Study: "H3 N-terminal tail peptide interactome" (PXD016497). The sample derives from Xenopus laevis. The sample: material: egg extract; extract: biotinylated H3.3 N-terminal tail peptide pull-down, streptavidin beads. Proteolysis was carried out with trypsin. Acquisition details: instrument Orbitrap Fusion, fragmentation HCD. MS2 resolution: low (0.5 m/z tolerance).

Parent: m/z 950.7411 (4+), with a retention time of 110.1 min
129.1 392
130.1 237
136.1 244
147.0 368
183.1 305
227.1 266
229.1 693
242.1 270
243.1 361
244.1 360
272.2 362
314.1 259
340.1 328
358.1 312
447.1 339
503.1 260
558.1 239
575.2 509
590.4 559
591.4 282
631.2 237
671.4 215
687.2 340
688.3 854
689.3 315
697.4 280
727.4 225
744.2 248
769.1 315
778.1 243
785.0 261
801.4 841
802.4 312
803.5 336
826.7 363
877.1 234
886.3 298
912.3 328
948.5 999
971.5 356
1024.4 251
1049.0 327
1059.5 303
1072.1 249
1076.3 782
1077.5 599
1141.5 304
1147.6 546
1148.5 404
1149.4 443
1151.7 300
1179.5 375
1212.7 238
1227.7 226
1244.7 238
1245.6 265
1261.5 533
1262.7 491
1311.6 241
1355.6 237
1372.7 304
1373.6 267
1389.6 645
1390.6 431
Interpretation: IDEPLEGSDDRIITITGTQDQIQNAQFLLQNSVK
Conf.: very high
Modified residues: none; Error: +2.0 ppm; Intensity explained: 39%; Backbone bonds with an ion: 13 of 33; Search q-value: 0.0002; Measured neutral mass: 3798.935 Da; Residues whose order the peaks leave open: I1-E3, P4-I13, I15-Q21, A25-Q26, N31-V33
Identified fragments:
129.1 392 ?
130.1 237 ?
136.1 244 ?
147.0 368 y(1)
183.1 305 ?
227.1 266 ?
229.1 693 ?
242.1 270 ?
243.1 361 ?
244.1 360 ?
272.2 362 ?
314.1 259 ?
340.1 328 ?
358.1 312 b(3)
447.1 339 y(4)
503.1 260 ?
558.1 239 y(5)-NH3
575.2 509 y(5)
590.4 559 ?
591.4 282 ?
631.2 237 y(11) 2+
671.4 215 ?
687.2 340 ?
688.3 854 y(6)
689.3 315 y(6) isotope
697.4 280 ?
727.4 225 b(13) 2+
744.2 248 ?
769.1 315 ?
778.1 243 b(14) 2+
785.0 261 ?
801.4 841 y(7)
802.4 312 y(7) isotope
803.5 336 ?
826.7 363 ?
877.1 234 ?
886.3 298 ?
912.3 328 ?
948.5 999 y(8)
971.5 356 ?
1024.4 251 ?
1049.0 327 ?
1059.5 303 ?
1072.1 249 ?
1076.3 782 ?
1077.5 599 ?
1141.5 304 ?
1147.6 546 y(10)
1148.5 404 y(10) isotope
1149.4 443 b(21) 2+
1151.7 300 ?
1179.5 375 ?
1212.7 238 ?
1227.7 226 ?
1244.7 238 ?
1245.6 265 ?
1261.5 533 y(11)
1262.7 491 y(11) isotope
1311.6 241 ?
1355.6 237 ?
1372.7 304 ?
1373.6 267 ?
1389.6 645 y(12)
1390.6 431 y(12) isotope